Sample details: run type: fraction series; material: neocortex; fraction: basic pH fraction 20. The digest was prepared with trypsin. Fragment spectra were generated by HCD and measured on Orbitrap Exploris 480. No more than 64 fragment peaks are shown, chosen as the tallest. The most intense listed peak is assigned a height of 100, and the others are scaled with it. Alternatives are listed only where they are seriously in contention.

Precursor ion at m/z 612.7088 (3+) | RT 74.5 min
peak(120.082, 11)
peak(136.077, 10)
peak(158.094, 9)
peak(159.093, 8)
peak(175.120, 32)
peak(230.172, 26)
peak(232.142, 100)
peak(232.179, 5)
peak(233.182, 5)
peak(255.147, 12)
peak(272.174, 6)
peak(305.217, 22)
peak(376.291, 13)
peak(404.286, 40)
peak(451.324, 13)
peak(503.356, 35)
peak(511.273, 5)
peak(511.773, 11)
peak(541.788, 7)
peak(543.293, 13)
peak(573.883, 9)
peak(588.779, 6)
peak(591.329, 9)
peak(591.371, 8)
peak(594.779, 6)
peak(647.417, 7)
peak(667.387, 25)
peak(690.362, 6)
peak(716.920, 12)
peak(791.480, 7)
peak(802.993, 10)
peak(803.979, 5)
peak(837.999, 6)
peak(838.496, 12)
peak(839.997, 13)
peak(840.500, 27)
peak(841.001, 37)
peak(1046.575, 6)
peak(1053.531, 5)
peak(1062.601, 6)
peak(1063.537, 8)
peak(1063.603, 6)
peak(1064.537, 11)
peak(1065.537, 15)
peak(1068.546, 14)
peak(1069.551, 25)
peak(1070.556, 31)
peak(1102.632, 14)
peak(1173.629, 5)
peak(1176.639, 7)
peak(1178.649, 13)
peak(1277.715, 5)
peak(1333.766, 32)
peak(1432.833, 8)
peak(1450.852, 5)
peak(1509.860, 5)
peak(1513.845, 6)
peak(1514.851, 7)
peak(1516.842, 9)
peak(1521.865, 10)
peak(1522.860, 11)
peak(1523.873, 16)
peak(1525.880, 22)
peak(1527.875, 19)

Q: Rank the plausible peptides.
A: [+304.2071]-VVPGGK[+304.2071]FPVDGR
Confidence: secure, 99%
Competing matches: nothing close

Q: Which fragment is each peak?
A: 120.082 (imm. F), 158.094 (y1-NH3), 175.120 (y1), 232.142 (y2), 305.217 (whole tag), 376.291 (a1), 404.286 (b1), 503.356 (b2), 543.293 (y5), 573.883 (b6++), 647.417 (b7++), 667.387 (y10++), 690.362 (y6), 716.920 (y11++), 791.480 (internal-PGGK[+304.2071]F), 802.993 (b10++), 1333.766 (y10), 1432.833 (y11)

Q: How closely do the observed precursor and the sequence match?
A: m/z calculated: 612.7044. Resulting error: +7.1 ppm.

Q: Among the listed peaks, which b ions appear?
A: b1, b2, b6, b7 and b10.

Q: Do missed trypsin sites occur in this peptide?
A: The peptide has 1, after K6.